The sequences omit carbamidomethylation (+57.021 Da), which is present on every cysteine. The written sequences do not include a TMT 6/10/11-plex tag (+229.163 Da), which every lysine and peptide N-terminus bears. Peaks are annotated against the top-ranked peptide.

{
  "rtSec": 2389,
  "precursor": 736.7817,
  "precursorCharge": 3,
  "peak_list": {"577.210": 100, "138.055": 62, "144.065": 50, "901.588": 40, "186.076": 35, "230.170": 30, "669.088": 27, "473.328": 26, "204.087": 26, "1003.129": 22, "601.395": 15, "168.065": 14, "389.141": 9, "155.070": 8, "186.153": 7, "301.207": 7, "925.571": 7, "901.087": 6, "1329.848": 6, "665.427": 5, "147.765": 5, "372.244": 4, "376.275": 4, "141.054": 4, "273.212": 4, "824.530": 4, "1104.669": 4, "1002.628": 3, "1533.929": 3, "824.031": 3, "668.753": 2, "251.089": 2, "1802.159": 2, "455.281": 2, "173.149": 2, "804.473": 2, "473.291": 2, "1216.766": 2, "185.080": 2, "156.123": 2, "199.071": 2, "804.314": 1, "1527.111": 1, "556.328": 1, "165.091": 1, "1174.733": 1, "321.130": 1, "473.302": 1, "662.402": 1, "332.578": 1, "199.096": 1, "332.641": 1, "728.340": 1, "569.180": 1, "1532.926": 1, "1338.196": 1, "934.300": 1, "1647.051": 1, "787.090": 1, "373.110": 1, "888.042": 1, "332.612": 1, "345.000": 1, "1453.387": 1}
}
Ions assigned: 376.275 = y1 +K, 473.328 = y2 +P, 301.207 = b1 +A, 372.244 = b2 +A, 473.291 = b3 +T, 1002.628 = b6 +TAK, 1216.766 = b8 +TL, 1329.848 = b9 +I, 665.427 = b9++, 455.281 = b3-H2O, 556.328 = b4-H2O, 273.212 = a1, 138.055 = ox HexNAc fragment, 144.065 = ox HexNAc fragment, 168.065 = ox HexNAc-2H2O, 186.076 = ox HexNAc-H2O, 204.087 = ox HexNAc, 601.395 = Y0+++, 669.088 = Y1+++, 901.588 = Y0++, 1003.129 = Y1++, 1802.159 = Y0, 1104.669 = precursor++, 230.170 = intact tag
Interpretation: AATTAKTLIPK, carrying O-linked sugar of composition HexNAc2 (+406.159 Da) at an undetermined site (confidence 90%)

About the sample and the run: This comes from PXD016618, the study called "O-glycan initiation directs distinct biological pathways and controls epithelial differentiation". The sample under study is from Homo sapiens. The study asks which biological pathways depend on each of the three main O-glycan initiating enzymes (GalNAc-T1, T2, T3) in keratinocytes. Isogenic HaCaT knockout lines were compared with wild type using transcriptomics, phosphoproteomics and differential O-glycoproteomics. These runs are high pH fractions of one TMT10plex-labelled mix of wild type and knockout clones, enriched for O-glycopeptides by Jacalin lectin. Recorded for this sample: run type: fraction series; strain: HaCaT; material: keratinocyte cell line; extract: Jacalin lectin enriched desialylated O-glycopeptides; method: TMT10plex, Orbitrap Fusion, HCD/ETD; mixed conditions: wild type, GALNT1 knockout, GALNT2 knockout, GALNT3 knockout (three clones each); fraction: high pH fraction 8. Proteolysis: trypsin.